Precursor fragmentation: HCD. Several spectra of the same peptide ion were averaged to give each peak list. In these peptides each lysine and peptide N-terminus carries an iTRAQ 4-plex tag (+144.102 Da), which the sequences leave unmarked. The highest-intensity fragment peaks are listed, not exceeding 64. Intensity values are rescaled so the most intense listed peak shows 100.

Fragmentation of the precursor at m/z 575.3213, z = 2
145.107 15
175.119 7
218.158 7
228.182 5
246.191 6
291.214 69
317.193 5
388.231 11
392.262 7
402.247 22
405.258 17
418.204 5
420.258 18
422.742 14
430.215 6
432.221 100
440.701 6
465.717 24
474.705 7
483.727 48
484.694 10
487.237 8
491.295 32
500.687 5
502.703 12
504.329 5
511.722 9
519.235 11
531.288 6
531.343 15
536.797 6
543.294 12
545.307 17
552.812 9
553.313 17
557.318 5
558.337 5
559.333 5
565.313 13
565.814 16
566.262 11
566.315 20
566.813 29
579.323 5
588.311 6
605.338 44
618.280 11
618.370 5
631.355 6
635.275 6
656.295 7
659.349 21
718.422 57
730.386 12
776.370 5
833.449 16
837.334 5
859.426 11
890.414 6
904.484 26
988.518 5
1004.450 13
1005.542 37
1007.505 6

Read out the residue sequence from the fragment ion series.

The uncharged mass of the precursor at m/z 575.3213 (2+) is 1148.628 Da.

The y ladder begins at 19.018 (water plus a proton) and is read from the C-terminus:
y1 291.214: +272.196 = K(+144.10)
y2 420.258: +129.044 = E
y3 491.295: +71.037 = A
y4 605.338: +114.043 = N
y5 718.422: +113.084 = L/I
y6 833.449: +115.027 = D
y7 904.484: +71.035 = A
Mass difference, last y ion to MH+: 245.15 = T with the terminal +144.10

b ions in order from the N-terminus, measured from a proton (1.007):
b2 317.193: +316.186 = a gap (could be A + T, after taking off the terminal +144.10, in either order)
b3 432.221: +115.028 = D
b4 545.307: +113.086 = L/I
b5 659.349: +114.042 = N
b6 730.386: +71.037 = A
b7 859.426: +129.040 = E
Delta (MH+ - H2O - last b): 272.20 = K(+144.10)

matched_peptide = TADLNAEK; calculated_mass = 1148.628 Da. Caveat: nothing in these steps tells L from I.

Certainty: firm, 99%
Peak identities: 432.22 b3; 291.21 y1; 718.42 y5; 605.34 y4; 491.30 y3; 566.81 precursor-NH3^2; 904.48 y7; 402.25 y2-H2O; 659.35 b5; 566.32 precursor-H2O^2; 420.26 y2; 545.31 b4; 833.45 y6; 145.11 intact tag; 730.39 b6; 859.43 b7; 588.31 y4-NH3; 631.36 a5; 317.19 b2